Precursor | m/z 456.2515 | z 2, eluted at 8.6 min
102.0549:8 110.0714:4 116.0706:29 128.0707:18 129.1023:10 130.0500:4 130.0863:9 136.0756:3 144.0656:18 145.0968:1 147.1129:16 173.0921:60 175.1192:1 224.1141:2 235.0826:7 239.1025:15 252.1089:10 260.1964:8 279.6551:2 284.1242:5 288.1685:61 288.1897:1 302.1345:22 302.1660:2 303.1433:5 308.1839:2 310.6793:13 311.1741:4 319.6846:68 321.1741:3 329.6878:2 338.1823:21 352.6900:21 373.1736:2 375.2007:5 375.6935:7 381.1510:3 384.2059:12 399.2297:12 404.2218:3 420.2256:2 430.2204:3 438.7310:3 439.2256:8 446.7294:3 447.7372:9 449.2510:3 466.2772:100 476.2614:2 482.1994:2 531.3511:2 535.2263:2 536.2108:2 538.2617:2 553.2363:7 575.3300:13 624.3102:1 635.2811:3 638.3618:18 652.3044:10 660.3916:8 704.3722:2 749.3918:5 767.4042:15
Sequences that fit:
- NHETAVLK (0.99)
Modifications: none | Matched intensity: 19% | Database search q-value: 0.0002 | Precursor neutral mass: 910.488 Da | Order not shown by the fragments: none
Fragment matches: y1 (147.11) | y7 2+ (399.23) | b6 (652.30) | b2 (252.11) | y1-H2O (129.10) | prec-NH3 2+ (447.74) | y1-NH3 (130.09) | immonium E (102.05) | y2 (260.20) | y6 (660.39) | b2-NH3 (235.08) | b5 (553.24) | immonium H (110.07) | b6-NH3 (635.28) | b3 (381.15) | y5 (531.35) | b5-H2O (535.23) | b5-NH3 (536.21) | a2 (224.11) | b4 (482.20) | a6 (624.31)

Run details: The digestion used trypsin. The peptide ions were fragmented by HCD; the mass spectrometer was Orbitrap Exploris 480.